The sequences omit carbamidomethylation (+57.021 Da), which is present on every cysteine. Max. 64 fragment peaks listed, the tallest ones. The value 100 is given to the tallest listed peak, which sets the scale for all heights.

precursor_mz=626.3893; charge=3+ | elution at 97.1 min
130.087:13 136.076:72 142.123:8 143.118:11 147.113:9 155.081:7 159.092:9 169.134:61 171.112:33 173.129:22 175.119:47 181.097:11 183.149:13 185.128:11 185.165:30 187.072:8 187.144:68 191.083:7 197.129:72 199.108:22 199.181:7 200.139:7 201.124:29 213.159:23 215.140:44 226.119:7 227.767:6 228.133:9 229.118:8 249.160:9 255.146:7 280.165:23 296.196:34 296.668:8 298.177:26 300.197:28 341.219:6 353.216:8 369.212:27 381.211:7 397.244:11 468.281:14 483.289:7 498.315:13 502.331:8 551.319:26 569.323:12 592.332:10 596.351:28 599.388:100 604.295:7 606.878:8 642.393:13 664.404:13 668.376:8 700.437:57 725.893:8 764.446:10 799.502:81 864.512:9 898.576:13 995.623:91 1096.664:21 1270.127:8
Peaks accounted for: 175.12 (y(1) +R) | 502.33 (y(4) +ILT) | 599.39 (y(5) +P) | 300.20 (y(5) 2+) | 700.44 (y(6) +T) | 799.50 (y(7) +V) | 898.58 (y(8) +V) | 995.62 (y(9) +P) | 498.32 (y(9) 2+) | 1096.66 (y(10) +T) | 215.14 (b(2) +LT) | 197.13 (b(2)-H2O) | 296.20 (b(3)-H2O) | 664.40 (b(7)-H2O) | 864.51 (b(9)-H2O) | 187.14 (a(2)) | 143.12 (int VA-CO) | 171.11 (int VA) | 173.13 (int TV-CO) | 181.10 (int PT-H2O) | 199.11 (int PT) | 201.12 (int TV) | 280.17 (int TVP-H2O) | 298.18 (int TVP) | 369.21 (int PTVA) | 397.24 (int VPTV) | 468.28 (int PTVAV)
Hits:
#1 LTVPTVAVTPVVTPILTR [0.99]
PTMs: none; Formula: C87H153N21O24; Error: +3.4 ppm; Cleavages seen: 9 of 17; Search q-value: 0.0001; Taxon: Myxococcus xanthus; Residues the ladder does not order: L1-T2, V3-V8, I15-T17

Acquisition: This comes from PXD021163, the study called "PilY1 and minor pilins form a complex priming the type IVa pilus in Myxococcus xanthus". Species of origin: Myxococcus xanthus DK 1622. Sample conditions: strain: DK1622 derivative. Digestion protease: trypsin. MS used: Q Exactive.